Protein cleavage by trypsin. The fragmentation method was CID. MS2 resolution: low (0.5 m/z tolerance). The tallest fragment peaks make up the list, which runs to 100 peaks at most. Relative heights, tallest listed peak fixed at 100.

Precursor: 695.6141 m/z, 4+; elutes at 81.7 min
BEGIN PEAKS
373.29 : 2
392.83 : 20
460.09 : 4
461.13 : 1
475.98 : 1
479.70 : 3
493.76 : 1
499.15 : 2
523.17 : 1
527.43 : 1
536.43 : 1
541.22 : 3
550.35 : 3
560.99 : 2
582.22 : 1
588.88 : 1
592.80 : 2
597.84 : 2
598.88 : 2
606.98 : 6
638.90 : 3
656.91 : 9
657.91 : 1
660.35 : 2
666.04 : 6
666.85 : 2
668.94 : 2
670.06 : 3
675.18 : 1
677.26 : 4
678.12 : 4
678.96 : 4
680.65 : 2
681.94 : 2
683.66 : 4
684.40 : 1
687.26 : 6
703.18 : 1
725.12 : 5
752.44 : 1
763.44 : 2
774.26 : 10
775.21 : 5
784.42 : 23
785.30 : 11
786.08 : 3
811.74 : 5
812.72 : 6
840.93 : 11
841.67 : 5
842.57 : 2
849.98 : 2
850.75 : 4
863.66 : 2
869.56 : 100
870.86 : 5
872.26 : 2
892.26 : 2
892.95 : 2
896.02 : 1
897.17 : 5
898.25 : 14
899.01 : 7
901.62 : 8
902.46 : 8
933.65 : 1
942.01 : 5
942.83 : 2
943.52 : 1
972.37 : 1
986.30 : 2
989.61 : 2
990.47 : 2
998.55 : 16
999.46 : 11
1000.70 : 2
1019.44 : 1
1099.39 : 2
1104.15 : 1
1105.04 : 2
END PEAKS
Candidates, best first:
#1 SSGDLFHELLLYQLHEIPNISPEK | secure, 99%
Elemental formula: C127H195N31O39 | Calculated monoisotopic mass: 2778.4228 Da | Precursor error: +1.6 ppm | Cleavages seen: 7 of 23 | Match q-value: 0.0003 | Stretches of unproven order: G3-L9, L11-E16, N19-K24
Ions assigned: 392.83: y7++; 687.26: y6; 774.26: y19+++ or b20+++; 784.42: y13++ or y7; 840.93: y14++; 869.56: y22+++; 898.25: y23+++; 942.01: b16++; 986.30: b9; 998.55: b17++; 1099.39: b10